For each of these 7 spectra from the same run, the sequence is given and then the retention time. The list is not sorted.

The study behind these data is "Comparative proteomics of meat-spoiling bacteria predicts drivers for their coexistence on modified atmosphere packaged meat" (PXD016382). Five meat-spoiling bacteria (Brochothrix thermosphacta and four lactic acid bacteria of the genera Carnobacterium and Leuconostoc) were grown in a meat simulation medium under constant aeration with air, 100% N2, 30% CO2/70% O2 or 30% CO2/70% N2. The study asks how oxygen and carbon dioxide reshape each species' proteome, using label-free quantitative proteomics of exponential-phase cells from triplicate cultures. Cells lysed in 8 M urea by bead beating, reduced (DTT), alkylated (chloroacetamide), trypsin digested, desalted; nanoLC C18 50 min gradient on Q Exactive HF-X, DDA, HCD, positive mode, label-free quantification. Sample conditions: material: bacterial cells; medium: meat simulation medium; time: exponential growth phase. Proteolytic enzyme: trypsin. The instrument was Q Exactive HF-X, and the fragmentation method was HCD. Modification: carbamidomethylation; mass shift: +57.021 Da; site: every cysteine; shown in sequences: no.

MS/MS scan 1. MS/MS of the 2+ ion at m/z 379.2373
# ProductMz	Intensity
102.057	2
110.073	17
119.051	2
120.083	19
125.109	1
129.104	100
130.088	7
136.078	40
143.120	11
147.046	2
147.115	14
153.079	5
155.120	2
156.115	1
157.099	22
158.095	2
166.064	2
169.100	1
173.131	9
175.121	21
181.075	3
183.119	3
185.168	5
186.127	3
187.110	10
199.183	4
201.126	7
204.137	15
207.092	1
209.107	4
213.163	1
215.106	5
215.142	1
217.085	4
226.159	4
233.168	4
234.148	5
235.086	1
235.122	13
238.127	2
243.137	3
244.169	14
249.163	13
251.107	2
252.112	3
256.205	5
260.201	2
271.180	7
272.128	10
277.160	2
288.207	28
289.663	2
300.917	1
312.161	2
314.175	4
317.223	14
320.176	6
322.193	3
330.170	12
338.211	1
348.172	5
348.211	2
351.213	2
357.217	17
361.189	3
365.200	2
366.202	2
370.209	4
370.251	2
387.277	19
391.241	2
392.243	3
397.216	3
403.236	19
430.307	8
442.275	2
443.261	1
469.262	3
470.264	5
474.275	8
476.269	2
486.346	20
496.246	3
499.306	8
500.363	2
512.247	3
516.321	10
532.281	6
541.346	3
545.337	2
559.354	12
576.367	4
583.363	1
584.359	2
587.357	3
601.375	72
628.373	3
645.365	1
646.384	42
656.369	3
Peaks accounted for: 129.10 a2 | 157.10 b2 | 158.10 y1-NH3 | 175.12 y1 | 271.18 y2-NH3 | 272.13 b3 | 288.21 y2 | 314.18 VDV internal | 370.25 y3-NH3 | 387.28 y3 | 442.28 a5 | 470.26 b5 | 486.35 y4 | 583.36 y5-H2O | 601.38 y5
Ranking:
- GVDVVIR (0.99)
tR = 38.9 min

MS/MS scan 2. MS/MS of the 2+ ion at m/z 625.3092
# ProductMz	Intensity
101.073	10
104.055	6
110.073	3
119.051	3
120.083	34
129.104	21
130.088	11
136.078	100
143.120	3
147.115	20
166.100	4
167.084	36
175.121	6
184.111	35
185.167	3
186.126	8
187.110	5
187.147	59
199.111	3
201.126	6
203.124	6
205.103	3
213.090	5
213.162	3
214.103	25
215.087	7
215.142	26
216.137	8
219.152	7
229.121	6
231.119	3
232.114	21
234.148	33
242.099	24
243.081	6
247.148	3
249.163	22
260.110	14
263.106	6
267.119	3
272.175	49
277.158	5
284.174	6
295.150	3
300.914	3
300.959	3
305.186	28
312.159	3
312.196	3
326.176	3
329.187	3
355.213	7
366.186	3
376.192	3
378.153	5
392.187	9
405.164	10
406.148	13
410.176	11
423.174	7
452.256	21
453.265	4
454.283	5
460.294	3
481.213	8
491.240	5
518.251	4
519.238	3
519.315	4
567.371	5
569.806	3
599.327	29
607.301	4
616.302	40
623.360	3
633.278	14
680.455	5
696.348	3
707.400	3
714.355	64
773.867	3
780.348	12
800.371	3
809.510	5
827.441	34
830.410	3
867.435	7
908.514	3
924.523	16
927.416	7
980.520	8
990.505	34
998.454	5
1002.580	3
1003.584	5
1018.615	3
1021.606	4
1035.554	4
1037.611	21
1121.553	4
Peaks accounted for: 101.07 a1 | 104.06 imm. M | 120.08 imm. F | 129.10 y1-H2O | 130.09 y1-NH3 | 136.08 imm. Y | 147.12 y1 | 201.13 ID-CO internal | 216.14 y2-H2O | 229.12 ID internal | 232.11 a2 | 234.15 y2 | 242.10 b2-H2O | 243.08 b2-NH3 | 249.16 YI-CO internal | 260.11 b2 | 263.11 DF internal | 277.16 YI internal | 295.15 FF internal | 305.19 y3 | 366.19 FFA internal | 376.19 IDF internal | 392.19 YID internal | 405.16 b3-H2O | 406.15 b3-NH3 | 410.18 DFF internal | 423.17 b3 | 452.26 y4 | 481.21 DFFA internal | 518.25 b4-H2O | 519.24 b4-NH3 | 599.33 y5 | 616.30 parent-H2O^2 | 633.28 b5-H2O | 696.35 y6-H2O | 714.36 y6 | 780.35 b6-H2O | 827.44 y7 | 927.42 b7-H2O | 990.51 y8 | 998.45 b8-H2O | 1121.55 y9
Ranking:
- QMYIDFFASK (0.99)
tR = 56.7 min

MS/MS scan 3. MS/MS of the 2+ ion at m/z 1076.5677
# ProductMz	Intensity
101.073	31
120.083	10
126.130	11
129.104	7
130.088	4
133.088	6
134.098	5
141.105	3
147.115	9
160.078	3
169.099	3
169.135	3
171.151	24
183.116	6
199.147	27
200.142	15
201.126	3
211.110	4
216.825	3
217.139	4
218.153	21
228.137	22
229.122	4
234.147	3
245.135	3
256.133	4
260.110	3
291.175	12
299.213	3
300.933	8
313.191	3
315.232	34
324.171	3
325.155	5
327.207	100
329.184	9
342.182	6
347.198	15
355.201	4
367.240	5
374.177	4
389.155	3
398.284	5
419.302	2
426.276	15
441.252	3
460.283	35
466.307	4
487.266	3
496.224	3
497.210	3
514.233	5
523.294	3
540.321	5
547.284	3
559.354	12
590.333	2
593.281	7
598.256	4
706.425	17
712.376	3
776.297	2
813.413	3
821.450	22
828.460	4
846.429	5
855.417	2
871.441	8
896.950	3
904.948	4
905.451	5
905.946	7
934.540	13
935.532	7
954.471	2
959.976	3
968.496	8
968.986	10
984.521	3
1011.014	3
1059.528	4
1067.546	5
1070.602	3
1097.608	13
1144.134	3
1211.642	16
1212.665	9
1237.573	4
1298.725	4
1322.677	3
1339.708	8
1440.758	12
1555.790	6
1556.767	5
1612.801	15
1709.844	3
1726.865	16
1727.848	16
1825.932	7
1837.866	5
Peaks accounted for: 101.07 imm. Q | 120.08 imm. F | 129.10 y1-H2O | 130.09 y1-NH3 | 147.12 y1 | 171.15 a2 | 199.15 b2 | 200.14 y2-H2O | 201.13 y2-NH3 | 218.15 y2 | 228.14 VQ internal | 229.12 ID internal | 299.21 a3 | 327.21 b3 | 329.18 y3-H2O | 342.18 QVN internal | 347.20 y3 | 398.28 a4 | 426.28 b4 | 441.25 VQVN internal | 460.28 y4 | 523.29 b5-NH3 | 540.32 b5 | 559.35 y5 | 706.43 y6 | 712.38 b7 | 813.41 b8 | 821.45 y7 | 855.42 y15-NH3^2 | 904.95 y16-NH3^2 | 905.45 y16-NH3^2 iso1 | 905.95 y16-NH3^2 iso2 | 934.54 y8 | 968.50 y17-H2O^2 | 968.99 y17-NH3^2 | 1067.55 parent-H2O^2 | 1097.61 y9 | 1211.64 y10 | 1322.68 y11-NH3 | 1339.71 y11 | 1440.76 y12 | 1555.79 y13 | 1612.80 y14 | 1709.84 y15-NH3 | 1726.87 y15 | 1825.93 y16
Ranking:
- VVQVNGDTQNYIDFVLEAK (0.99)
tR = 59.6 min

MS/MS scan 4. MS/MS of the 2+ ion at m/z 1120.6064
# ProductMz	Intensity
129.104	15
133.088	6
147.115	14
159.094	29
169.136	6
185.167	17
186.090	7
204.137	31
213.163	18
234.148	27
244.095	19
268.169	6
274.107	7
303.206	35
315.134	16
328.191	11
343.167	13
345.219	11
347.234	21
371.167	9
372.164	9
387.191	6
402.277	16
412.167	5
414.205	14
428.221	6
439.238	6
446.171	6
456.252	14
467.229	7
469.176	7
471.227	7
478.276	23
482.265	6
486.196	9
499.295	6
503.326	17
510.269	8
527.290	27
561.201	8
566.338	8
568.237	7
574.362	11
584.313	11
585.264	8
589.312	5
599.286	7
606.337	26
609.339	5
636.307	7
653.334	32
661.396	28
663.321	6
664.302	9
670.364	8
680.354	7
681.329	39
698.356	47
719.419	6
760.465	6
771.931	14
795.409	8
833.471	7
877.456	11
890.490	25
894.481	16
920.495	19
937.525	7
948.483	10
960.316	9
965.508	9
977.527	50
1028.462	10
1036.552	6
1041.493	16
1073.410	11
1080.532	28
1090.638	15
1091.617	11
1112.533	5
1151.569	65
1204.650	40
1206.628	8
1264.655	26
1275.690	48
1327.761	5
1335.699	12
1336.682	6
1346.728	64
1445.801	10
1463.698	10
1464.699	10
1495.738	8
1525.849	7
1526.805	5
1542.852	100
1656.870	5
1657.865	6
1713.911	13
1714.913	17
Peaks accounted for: 129.10 y1-H2O | 147.12 y1 | 185.17 a2 | 213.16 b2 | 234.15 y2 | 244.10 DQ internal | 268.17 PVA internal | 315.13 DQA internal | 328.19 b3 | 343.17 VDQ internal | 347.23 y3 | 414.21 VDQA internal | 456.25 b4 | 478.28 y4 | 499.30 a5 | 527.29 b5 | 566.34 PVAANI internal | 584.31 b6 | 589.31 y5-NH3 | 606.34 y5 | 670.36 a7 | 681.33 b7-NH3 | 698.36 b7 | 719.42 y6 | 771.93 y15^2 | 795.41 b8 | 833.47 y7 | 877.46 b9-NH3 | 890.49 y8 | 894.48 b9 | 948.48 b10-NH3 | 977.53 y9 | 1036.55 b11 | 1204.65 y11 | 1275.69 y12 | 1346.73 y13 | 1445.80 y14 | 1542.85 y15 | 1713.91 y17 | 1714.91 y17 iso1
Ranking:
- IVDQAGNPVAANISGNIQMLSK (0.99)
Looks chimeric with: ANWGSDDCAIACCVSATVVGK (2+), giving 186.09 b2 | 204.14 y2 | 303.21 y3 | 402.28 y4 | 503.33 y5 | 574.36 y6 | 661.40 y7 | 760.47 y8 | 920.50 y9 | 1080.53 y10 | 1151.57 y11 | 1264.66 y12 | 1335.70 y13
tR = 54.3 min

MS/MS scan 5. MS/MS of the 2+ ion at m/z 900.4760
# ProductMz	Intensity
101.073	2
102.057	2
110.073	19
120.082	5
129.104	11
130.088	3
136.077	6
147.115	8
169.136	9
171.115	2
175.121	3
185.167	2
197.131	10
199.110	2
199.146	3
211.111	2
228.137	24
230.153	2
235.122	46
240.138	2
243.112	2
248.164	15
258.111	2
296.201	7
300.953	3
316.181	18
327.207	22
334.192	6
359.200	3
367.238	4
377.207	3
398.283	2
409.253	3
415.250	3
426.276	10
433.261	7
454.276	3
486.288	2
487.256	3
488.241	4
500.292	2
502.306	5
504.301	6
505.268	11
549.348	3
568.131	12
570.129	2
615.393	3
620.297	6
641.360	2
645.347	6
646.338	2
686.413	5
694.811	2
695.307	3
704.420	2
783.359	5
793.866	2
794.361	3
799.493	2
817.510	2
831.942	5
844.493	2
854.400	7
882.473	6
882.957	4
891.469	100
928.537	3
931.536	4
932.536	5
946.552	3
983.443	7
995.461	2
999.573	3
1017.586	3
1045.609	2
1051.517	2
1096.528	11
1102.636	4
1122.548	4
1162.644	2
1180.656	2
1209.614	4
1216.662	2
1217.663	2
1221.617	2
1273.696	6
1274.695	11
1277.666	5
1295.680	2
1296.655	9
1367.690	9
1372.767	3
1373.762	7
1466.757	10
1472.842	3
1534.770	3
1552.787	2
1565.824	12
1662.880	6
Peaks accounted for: 101.07 imm. Q | 102.06 imm. E | 110.07 imm. H | 129.10 y1-H2O | 130.09 y1-NH3 | 136.08 imm. Y | 147.12 y1 | 169.14 PV-CO internal | 171.12 VA internal | 197.13 PV internal | 199.15 VV internal | 230.15 y2-H2O | 235.12 b2 | 248.16 y2 | 258.11 QE internal | 296.20 PVV internal | 316.18 b3-H2O | 334.19 b3 | 359.20 y3-H2O | 367.24 PVVA internal | 377.21 y3 | 409.25 b8^2 | 415.25 b4-H2O | 433.26 b4 | 486.29 b5-H2O | 487.26 y4-H2O | 488.24 y4-NH3 | 500.29 b10-H2O^2 | 504.30 b5 | 505.27 y4 | 620.30 y5 | 686.41 b7-H2O | 704.42 b7 | 783.36 y6 | 799.49 b8-H2O | 817.51 b8 | 831.94 y15^2 | 854.40 y7 | 891.47 parent-H2O^2 | 928.54 b9-H2O | 946.55 b9 | 983.44 y8 | 999.57 b10-H2O | 1017.59 b10 | 1096.53 y9 | 1162.64 b11-H2O | 1180.66 b11 | 1209.61 y10 | 1277.67 b12-H2O | 1295.68 b12 | 1296.66 y11 | 1367.69 y12 | 1466.76 y13 | 1534.77 b14-H2O | 1552.79 b14 | 1565.82 y14 | 1662.88 y15
Ranking:
- HPVVASIIEAYDQETK (0.99)
Looks chimeric with: VQVVVGDGLSSAAIGANIK (2+), giving 228.14 b2 | 327.21 b3 | 426.28 b4 | 502.31 y5 | 615.39 y6 | 931.54 y10 | 1216.66 y13 | 1273.70 y14 | 1372.77 y15
tR = 51.9 min

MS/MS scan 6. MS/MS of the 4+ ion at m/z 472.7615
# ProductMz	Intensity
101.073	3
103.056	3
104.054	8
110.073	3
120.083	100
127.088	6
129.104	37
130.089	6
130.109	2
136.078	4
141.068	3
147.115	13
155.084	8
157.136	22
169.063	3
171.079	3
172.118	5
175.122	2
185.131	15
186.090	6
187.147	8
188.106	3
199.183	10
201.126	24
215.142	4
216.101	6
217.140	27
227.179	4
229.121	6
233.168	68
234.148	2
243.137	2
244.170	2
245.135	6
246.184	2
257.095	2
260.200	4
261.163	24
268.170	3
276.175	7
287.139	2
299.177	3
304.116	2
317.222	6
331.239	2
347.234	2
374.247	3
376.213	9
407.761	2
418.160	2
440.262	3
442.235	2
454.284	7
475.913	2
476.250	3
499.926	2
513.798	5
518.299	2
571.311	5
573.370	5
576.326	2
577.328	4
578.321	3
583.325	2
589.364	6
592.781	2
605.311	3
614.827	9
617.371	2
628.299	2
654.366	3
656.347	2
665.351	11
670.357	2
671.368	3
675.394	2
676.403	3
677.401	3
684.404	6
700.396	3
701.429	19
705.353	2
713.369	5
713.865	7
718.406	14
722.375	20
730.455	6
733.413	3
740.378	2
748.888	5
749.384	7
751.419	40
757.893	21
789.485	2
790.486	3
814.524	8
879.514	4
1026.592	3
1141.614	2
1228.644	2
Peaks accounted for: 110.07 imm. H | 120.08 imm. F | 129.10 y1-H2O | 130.09 y1-NH3 | 130.11 y1-H2O iso1 | 147.12 y1 | 157.14 LA-CO internal | 185.13 LA internal | 186.09 AN internal | 188.11 NT-CO internal | 199.18 LL-CO internal | 216.10 NT internal | 227.18 LL internal | 233.17 a2 | 260.20 y2 | 261.16 b2 | 276.18 FK internal | 287.14 ANT internal | 299.18 LAN internal | 304.12 TSD internal | 317.22 y3 | 374.25 b3 | 376.21 y7^2 | 418.16 NTSD internal | 440.26 y8^2 | 454.28 y4 | 513.80 y9^2 | 571.31 y10^2 | 583.33 y5 | 605.31 PAEHGI internal | 614.83 y11^2 | 654.37 y6 | 656.35 y12-H2O^2 | 665.35 y12^2 | 713.37 y13-H2O^2 | 713.87 y13-NH3^2 | 722.38 y13^2 | 733.41 y7-H2O | 748.89 y14-H2O^2 | 749.38 y14-NH3^2 | 751.42 y7 | 757.89 y14^2 | 879.51 y8 | 1026.59 y9 | 1141.61 y10 | 1228.64 y11
Ranking:
- FLLANTSDFKPAEHGIK (0.99)
tR = 44.9 min

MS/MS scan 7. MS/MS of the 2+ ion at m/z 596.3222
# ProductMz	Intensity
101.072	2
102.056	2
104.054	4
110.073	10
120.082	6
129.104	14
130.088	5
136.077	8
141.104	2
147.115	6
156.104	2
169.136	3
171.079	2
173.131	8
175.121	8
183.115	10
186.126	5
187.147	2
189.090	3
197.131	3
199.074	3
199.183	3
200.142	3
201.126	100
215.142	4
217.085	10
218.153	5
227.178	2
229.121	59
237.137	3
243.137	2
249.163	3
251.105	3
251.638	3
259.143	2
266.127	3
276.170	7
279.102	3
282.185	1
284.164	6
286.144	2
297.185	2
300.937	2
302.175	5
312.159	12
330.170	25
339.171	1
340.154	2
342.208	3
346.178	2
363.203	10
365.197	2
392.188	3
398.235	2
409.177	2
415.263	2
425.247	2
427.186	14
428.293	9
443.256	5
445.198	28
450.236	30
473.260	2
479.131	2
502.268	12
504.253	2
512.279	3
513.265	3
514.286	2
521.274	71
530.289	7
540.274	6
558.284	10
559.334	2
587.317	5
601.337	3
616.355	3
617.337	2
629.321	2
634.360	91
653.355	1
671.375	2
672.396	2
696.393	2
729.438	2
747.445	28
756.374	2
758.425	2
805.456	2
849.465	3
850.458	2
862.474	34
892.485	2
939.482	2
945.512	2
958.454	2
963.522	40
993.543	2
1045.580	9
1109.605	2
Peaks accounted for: 171.08 ST-H2O internal | 175.12 y1 | 187.15 LT-CO internal | 189.09 ST internal | 197.13 LT-H2O internal | 199.07 TD-H2O internal | 199.18 IL-CO internal | 201.13 a2 | 215.14 LT internal | 217.09 TD internal | 227.18 IL internal | 229.12 b2 | 259.14 y2-NH3 | 276.17 y2 | 302.18 a3 | 312.16 b3-H2O | 330.17 b3 | 342.21 DIL internal | 346.18 y3-NH3 | 363.20 y3 | 427.19 b4-H2O | 443.26 LTDI internal | 445.20 b4 | 450.24 y4 | 473.26 y9-H2O^2 | 521.27 y5 | 530.29 y10-NH3^2 | 540.27 b5-H2O | 558.28 b5 | 587.32 parent-H2O^2 | 616.36 y6-H2O | 617.34 y6-NH3 | 634.36 y6 | 653.36 b6-H2O | 671.38 b6 | 729.44 y7-H2O | 747.45 y7 | 862.47 y8 | 945.51 y9-H2O | 963.52 y9
Ranking:
- DLTDILASSTR (0.99)
Looks chimeric with: IDYIVHQMAMAGLDQHMPLAK (4+), giving 147.12 y1 | 218.15 y2 | 392.19 b3 | 428.29 y4 | 559.33 y5 | 696.39 y6 | 939.48 y8
tR = 54.3 min